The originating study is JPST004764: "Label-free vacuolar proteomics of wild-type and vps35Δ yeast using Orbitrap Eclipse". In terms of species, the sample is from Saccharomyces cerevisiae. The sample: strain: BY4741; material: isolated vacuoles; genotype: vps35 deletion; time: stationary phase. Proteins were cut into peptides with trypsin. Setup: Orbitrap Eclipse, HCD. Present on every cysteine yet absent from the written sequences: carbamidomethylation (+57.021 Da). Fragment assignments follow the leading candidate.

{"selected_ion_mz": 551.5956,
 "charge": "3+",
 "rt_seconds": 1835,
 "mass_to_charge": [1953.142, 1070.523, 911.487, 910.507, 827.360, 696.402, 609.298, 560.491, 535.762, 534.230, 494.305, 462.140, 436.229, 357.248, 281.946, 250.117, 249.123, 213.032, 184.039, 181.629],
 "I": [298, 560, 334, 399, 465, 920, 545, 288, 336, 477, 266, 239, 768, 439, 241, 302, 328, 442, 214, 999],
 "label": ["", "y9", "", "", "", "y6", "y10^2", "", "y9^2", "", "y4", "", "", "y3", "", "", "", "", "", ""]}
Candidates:
1. ASNYFCDVTTHPIK - good
Theoretical neutral mass: 1651.7664 Da; Mass error: -0.9 ppm; Intensity explained: 35%; Measured neutral mass: 1651.765 Da; Stretches of unproven order: A1-Y4, C6-V8, P12-K14